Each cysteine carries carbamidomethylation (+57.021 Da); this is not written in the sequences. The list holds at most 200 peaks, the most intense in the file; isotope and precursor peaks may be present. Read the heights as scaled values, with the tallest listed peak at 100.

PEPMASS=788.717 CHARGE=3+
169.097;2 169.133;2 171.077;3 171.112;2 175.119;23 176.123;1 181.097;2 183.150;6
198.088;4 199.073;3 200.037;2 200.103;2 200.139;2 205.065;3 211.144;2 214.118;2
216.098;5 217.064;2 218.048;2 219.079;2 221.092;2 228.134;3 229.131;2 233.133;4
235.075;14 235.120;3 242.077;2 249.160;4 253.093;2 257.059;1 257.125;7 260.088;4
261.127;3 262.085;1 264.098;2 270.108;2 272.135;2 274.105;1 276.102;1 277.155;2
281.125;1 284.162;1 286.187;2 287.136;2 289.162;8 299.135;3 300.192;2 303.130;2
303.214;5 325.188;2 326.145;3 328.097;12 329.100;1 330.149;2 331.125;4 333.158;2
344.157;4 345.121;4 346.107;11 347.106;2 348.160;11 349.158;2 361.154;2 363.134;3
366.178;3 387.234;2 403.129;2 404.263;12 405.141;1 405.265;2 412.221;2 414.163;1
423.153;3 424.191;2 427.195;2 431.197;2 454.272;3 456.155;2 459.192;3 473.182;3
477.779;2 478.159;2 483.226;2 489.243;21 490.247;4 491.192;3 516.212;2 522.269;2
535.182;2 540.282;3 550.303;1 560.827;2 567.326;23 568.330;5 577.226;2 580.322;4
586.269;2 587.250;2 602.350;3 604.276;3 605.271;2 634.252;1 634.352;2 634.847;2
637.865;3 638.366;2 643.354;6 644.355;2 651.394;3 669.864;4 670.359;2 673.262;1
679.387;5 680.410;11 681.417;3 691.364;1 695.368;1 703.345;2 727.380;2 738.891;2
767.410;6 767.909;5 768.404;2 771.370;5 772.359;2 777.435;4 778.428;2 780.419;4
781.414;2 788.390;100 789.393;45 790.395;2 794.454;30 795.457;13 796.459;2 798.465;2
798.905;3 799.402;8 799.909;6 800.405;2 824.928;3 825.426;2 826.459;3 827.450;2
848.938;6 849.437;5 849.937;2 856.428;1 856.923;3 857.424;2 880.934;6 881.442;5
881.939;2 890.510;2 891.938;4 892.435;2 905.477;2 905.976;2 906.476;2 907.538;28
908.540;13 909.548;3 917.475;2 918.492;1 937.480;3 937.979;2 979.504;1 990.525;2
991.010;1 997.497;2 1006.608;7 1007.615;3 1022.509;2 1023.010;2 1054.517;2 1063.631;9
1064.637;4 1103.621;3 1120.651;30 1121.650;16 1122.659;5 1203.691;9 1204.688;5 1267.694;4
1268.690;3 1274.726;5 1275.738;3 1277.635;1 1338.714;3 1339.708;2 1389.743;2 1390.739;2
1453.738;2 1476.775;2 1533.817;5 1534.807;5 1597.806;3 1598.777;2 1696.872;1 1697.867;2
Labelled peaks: 175.119 [y1], 176.123 [y1 13C], 198.088 [internal QS-18], 200.103 [internal AQ], 200.139 [internal IN-28], 205.065 [internal M(ox)G], 214.118 [internal GGV], 216.098 [internal QS], 217.064 [internal SM(ox)-18], 219.079 [internal AM(ox)], 221.092 [internal YG], 228.134 [internal IN], 229.131 [a3], 233.133 [internal M(ox)L-28], 235.075 [internal SM(ox)], 242.077 [internal GSD-18], 249.160 [internal LY-28], 257.125 [b3], 260.088 [internal GSD], 261.127 [internal M(ox)L], 262.085 [internal M(ox)GG], 274.105 [internal SDA], 276.102 [internal AM(ox)G], 277.155 [internal LY], 286.187 [y2-17], 287.136 [internal AQS], 303.214 [y2], 326.145 [b4-18], 330.149 [internal SM(ox)L-18], 331.125 [internal GSDA], 344.157 [b4], 345.121 [internal QSM(ox)-18], 348.160 [internal SM(ox)L], 361.154 [internal M(ox)GGV], 363.134 [internal QSM(ox)], 387.234 [y3-17], 404.263 [y3], 405.265 [y3 13C], 423.153 [internal YGSD], 424.191 [internal M(ox)LY], 427.195 [b5-64], 454.272 [y7(2+)], 473.182 [b5-18], 491.192 [b5], 540.282 [b6-64], 550.303 [y4-17], 560.827 [y10(2+)], 567.326 [y4], 568.330 [y4 13C], 586.269 [b6-18], 587.250 [b6-17], 602.350 [y11-64(2+)], 604.276 [b6], 634.352 [y11(2+)], 637.865 [y12-64(2+)], 638.366 [y12-64(2+) 13C], 669.864 [y12(2+)], 680.410 [y5], 681.417 [y5 13C], 703.345 [y19(3+)], 727.380 [y13(2+)], 767.410 [y15-64(2+)], 767.909 [y15-64(2+) 13C], 768.404 [y15-64(2+) 13C2], 794.454 [y6], 795.457 [y6 13C], 796.459 [y6 13C2], 799.402 [y15(2+)], 799.909 [y15(2+) 13C], 800.405 [y15(2+) 13C2], 848.938 [y16-64(2+)], 849.437 [y16-64(2+) 13C], 849.937 [y16-64(2+) 13C2], 880.934 [y16(2+)], 881.442 [y16(2+) 13C], 881.939 [y16(2+) 13C2], 890.510 [y7-17], 905.477 [y17-64(2+)], 905.976 [y17-64(2+) 13C], 906.476 [y17-64(2+) 13C2], 907.538 [y7], 908.540 [y7 13C], 909.548 [y7 13C2], 937.480 [y17(2+)], 937.979 [y17(2+) 13C], 1006.608 [y8], 1007.615 [y8 13C], 1022.509 [y19-64(2+)], 1023.010 [y19-64(2+) 13C], 1054.517 [y19(2+)], 1063.631 [y9], 1064.637 [y9 13C], 1103.621 [y10-17], 1120.651 [y10], 1121.650 [y10 13C], 1122.659 [y10 13C2], 1203.691 [y11-64], 1204.688 [y11-64 13C], 1267.694 [y11], 1268.690 [y11 13C], 1274.726 [y12-64], 1275.738 [y12-64 13C], 1338.714 [y12], 1339.708 [y12 13C], 1389.743 [y13-64], 1390.739 [y13-64 13C], 1453.738 [y13], 1476.775 [y14-64], 1597.806 [y15], 1696.872 [y16-64], 1697.867 [y16-64 13C]
Top hit: GAQSM(ox)LYGSDAM(ox)GGVINIYTKR
Assignment confidence: 0.99
Alternative assignments: none
PTMs: oxidation on M5 and oxidation on M12; Elemental formula: C100H162N28O34S2; Theoretical neutral mass: 2363.1250 Da; Share of listed intensity explained: 57%; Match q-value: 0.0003; Organism: Nitrospira moscoviensis; Precursor neutral mass: 2363.129 Da; Residues the ladder does not order: G1-Q3, G8-S9

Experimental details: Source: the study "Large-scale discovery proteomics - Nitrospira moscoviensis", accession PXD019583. The sample is from Nitrospira moscoviensis. The sample: strain: M-1; genome: NZ_CP011801.1; material: cells; medium: NOB mineral salts medium with nitrite; setting: membrane bioreactor, steady state; extract: membrane protein fraction (DDM solubilised). The peptides result from digestion with trypsin. Recorded on Q Exactive.